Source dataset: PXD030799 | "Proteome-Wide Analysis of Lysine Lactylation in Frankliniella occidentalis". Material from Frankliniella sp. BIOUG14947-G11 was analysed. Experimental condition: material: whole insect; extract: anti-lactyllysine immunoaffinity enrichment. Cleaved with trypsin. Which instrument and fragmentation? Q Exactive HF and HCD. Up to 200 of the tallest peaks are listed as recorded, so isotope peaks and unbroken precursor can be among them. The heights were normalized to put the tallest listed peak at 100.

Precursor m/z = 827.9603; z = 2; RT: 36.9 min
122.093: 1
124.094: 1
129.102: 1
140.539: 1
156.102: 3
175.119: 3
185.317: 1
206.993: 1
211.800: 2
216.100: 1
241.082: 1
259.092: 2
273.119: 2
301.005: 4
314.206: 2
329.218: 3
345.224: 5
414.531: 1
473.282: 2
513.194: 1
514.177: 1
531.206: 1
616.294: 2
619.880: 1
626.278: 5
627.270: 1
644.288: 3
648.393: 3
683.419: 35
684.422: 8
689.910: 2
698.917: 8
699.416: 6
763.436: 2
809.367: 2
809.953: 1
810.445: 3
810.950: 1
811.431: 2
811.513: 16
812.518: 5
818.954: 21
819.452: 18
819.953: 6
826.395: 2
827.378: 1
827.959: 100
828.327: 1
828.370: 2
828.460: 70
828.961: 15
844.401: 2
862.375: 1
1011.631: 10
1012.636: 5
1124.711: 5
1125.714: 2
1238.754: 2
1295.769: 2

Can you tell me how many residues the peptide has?
14 residues.

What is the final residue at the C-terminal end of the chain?
Arginine, R.

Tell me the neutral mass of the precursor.
1653.906 Da, calculated as (m/z − 1.00728) × 2.

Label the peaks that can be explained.
175.12 (y1), 241.08 (b2-H2O), 259.09 (b2), 273.12 (int. TGN), 314.21 (int. LK[Lactyl]), 329.22 (int. K[Lactyl]K), 345.22 (y3), 473.28 (y4), 513.19 (b5-H2O), 514.18 (b5-NH3), 531.21 (b5), 616.29 (a6), 619.88 (y10(2+)), 626.28 (b6-H2O), 644.29 (b6), 648.39 (y11(2+)), 683.42 (y6), 684.42 (y6+i), 689.91 (y12-H2O(2+)), 698.92 (y12(2+)), 699.42 (y12(2+)+i), 763.44 (y13(2+)), 811.51 (y7), 812.52 (y7+i), 818.95 (parent-H2O(2+)), 819.45 (parent-H2O(2+)+i), 819.95 (parent-H2O(2+)+2i), 827.96 (parent(2+)), 828.46 (parent(2+)+i), 828.96 (parent(2+)+2i), 844.40 (b7), 1011.63 (y8), 1012.64 (y8+i), 1124.71 (y9), 1125.71 (y9+i), 1238.75 (y10), 1295.77 (y11)

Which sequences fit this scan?
1) EETGNLK[Lactyl]KPLQGLR [90%]

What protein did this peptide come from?
Dystonin isoform X1 (LOC113206569, A0A9C6U306, Frankliniella occidentalis), residues 2639 to 2652.

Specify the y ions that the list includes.
y1, y3, y4, y6, y7, y8, y9, y10, y11, y12 and y13.